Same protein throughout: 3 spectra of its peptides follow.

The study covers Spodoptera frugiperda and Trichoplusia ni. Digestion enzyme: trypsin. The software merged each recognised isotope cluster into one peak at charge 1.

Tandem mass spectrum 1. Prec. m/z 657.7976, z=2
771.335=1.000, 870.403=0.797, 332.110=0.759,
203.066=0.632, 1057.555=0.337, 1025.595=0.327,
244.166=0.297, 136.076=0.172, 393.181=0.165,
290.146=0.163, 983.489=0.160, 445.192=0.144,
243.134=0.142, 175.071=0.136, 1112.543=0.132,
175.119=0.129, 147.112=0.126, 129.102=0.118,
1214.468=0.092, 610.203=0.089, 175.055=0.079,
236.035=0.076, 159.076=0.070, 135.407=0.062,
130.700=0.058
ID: SDELVSYQMDK [0.99]
What each peak is: 771.335 (y6), 870.403 (y7), 332.110 (b3), 203.066 (b2), 136.076 (immonium Y), 393.181 (y3), 983.489 (y8), 445.192 (b4), 243.134 (int(EL)), 175.071 (a2), 147.112 (y1), 129.102 (y1-H2O)

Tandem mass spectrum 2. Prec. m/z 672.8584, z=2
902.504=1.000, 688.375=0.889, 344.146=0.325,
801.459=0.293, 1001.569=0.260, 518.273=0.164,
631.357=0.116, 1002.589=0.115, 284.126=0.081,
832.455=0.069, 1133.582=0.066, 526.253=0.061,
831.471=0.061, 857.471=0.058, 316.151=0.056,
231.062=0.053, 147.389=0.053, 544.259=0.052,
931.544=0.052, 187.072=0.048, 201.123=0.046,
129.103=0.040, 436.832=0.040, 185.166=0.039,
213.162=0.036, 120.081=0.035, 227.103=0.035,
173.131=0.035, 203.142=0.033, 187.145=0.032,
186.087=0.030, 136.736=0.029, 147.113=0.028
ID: DDIVTLGITNQR [0.99]
What each peak is: 902.504 (y8), 688.375 (y6), 344.146 (b3), 801.459 (y7), 1001.569 (y9), 518.273 (y4), 631.357 (y5), 526.253 (b5-H2O), 316.151 (a3), 231.062 (b2), 544.259 (b5), 201.123 (int(VT)), 185.166 (int(IV-CO)), 213.162 (int(IV))

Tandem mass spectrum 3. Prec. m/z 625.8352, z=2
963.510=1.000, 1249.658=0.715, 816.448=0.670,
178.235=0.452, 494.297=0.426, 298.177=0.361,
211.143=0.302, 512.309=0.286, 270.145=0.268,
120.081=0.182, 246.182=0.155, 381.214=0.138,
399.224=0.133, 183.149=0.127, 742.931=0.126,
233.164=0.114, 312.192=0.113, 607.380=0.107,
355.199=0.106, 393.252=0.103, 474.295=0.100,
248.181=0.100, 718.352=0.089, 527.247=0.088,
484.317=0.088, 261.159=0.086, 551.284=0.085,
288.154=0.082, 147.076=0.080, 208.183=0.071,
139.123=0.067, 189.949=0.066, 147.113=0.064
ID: SSLFDNLLDVK [0.99]
What each peak is: 963.510 (y8), 816.448 (y7), 270.145 (b3-H2O), 120.081 (immonium F), 246.182 (y2), 474.295 (y4), 288.154 (b3), 147.076 (a2), 147.113 (y1)

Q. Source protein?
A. glycerol kinase (LOC113505207, A0A7E5WS31, Trichoplusia ni).

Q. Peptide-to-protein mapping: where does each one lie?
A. SDELVSYQMDK (73-83), DDIVTLGITNQR (123-134), SSLFDNLLDVK (588-598).

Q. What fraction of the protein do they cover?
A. The covered part amounts to 34 of 740 residues (5%).